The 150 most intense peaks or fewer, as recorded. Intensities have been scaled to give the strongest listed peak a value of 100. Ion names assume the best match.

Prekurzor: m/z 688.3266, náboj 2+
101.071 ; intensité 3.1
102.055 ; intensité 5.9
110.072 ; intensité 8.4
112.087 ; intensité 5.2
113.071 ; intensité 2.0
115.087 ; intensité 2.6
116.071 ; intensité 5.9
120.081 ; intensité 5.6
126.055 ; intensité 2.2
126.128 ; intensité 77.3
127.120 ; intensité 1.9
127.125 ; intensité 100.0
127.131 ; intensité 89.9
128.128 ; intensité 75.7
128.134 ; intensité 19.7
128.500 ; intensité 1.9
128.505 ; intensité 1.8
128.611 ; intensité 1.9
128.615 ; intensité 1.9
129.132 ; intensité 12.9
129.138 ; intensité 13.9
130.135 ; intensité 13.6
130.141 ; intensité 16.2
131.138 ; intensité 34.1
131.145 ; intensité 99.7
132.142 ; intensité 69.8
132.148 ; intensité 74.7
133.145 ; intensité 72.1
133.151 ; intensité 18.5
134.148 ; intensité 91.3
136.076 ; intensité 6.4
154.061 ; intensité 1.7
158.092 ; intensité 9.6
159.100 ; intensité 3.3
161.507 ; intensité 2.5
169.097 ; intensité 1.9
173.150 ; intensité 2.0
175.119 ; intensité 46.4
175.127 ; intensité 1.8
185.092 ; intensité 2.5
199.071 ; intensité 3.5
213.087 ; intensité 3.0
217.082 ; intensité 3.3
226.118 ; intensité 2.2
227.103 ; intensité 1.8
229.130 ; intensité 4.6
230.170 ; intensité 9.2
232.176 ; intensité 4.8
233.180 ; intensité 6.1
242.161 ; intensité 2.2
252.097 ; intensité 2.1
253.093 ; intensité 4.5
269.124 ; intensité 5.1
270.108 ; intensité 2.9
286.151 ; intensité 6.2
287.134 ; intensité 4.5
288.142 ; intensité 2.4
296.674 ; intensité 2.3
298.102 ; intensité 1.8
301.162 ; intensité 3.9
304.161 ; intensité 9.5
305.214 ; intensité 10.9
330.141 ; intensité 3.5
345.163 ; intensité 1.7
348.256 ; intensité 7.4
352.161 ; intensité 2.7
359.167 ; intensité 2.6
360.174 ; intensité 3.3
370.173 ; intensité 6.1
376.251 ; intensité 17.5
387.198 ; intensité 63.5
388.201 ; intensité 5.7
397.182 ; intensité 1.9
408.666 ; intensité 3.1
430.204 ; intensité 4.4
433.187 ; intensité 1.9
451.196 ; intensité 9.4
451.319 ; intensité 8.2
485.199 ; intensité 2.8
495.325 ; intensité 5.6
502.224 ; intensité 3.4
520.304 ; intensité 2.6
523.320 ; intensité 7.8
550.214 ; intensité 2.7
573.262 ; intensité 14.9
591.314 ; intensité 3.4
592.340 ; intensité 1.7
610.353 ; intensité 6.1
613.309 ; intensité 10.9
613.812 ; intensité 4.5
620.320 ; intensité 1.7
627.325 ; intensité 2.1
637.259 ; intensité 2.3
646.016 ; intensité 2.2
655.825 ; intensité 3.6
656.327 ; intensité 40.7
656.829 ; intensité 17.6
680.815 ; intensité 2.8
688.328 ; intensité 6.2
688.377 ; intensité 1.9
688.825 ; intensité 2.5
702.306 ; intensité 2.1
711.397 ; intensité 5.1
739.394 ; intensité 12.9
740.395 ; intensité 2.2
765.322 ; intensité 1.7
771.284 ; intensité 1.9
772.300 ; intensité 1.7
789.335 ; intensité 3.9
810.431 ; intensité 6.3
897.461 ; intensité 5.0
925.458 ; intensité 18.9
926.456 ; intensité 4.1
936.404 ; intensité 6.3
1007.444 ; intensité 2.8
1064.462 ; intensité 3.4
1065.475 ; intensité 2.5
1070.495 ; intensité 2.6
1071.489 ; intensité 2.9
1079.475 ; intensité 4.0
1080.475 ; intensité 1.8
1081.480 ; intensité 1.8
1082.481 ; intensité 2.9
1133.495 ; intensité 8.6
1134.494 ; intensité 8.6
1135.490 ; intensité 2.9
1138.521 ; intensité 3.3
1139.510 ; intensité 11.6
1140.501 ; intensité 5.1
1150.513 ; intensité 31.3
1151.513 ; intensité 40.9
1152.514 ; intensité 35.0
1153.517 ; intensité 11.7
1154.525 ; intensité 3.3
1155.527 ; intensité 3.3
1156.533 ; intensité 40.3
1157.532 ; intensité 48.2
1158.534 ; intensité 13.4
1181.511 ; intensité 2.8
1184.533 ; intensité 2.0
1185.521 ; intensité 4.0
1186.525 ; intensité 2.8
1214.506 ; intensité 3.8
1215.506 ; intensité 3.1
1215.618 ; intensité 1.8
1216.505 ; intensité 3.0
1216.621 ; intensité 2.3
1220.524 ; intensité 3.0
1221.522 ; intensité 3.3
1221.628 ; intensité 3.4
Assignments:
* 175.12 = y1+
* 304.16 = y2+
* 451.20 = y3+
* 637.26 = y5+
* 376.25 = b1+
* 523.32 = b2+
* 610.35 = b3+
* 739.39 = b4+
* 810.43 = b5+
* 925.46 = b6+
* 158.09 = y1-NH3+
* 286.15 = y2-H2O+
* 287.13 = y2-NH3+
* 387.20 = y3-CH4SO+
* 433.19 = y3-H2O+
* 502.22 = y4-CH4SO+
* 573.26 = y5-CH4SO+
* 702.31 = y6-CH4SO+
* 789.34 = y7-CH4SO+
* 936.40 = y8-CH4SO+
* 592.34 = b3-H2O+
* 348.26 = a1+
* 495.33 = a2+
* 711.40 = a4+
* 897.46 = a6+
* 656.33 = precursor-CH4SO++
* 688.33 = precursor++
* 102.06 = immonium E
* 112.09 = immonium R-NH3
* 120.08 = immonium F
* 305.21 = tag ion
* 126.13 = reporter ion
* 127.12 = reporter ion
* 127.13 = reporter ion
* 127.13 = reporter ion
* 128.13 = reporter ion
* 128.13 = reporter ion
* 129.13 = reporter ion
* 129.14 = reporter ion
* 130.14 = reporter ion
* 130.14 = reporter ion
* 131.14 = reporter ion
* 131.15 = reporter ion
* 132.14 = reporter ion
* 132.15 = reporter ion
* 133.15 = reporter ion
* 133.15 = reporter ion
* 134.15 = reporter ion
* 388.20 = y3-CH4SO+ 13C
* 656.83 = precursor-CH4SO++ 13C
* 688.83 = precursor++ 13C
* 740.40 = b4+ 13C
* 926.46 = b6+ 13C
Ranked matches: {"[TMTpro]-AFSEADM[Oxidation]ER": "almost certain, 99%"}
Mods: a TMTpro tag on the N-terminus and oxidation on M7 | Matched intensity: 70% | Protein: UBX domain-containing protein 1 (UBXN1, Q04323) | Observed mass: 1374.639 Da

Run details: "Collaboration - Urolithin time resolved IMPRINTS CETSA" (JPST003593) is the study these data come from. Sample from Homo sapiens. Conditions of this sample: strain: HEK293; material: cells; fraction: 2. Digestion of the proteins employed trypsin. Tandem mass spectra were obtained on Q Exactive by means of HCD fragmentation.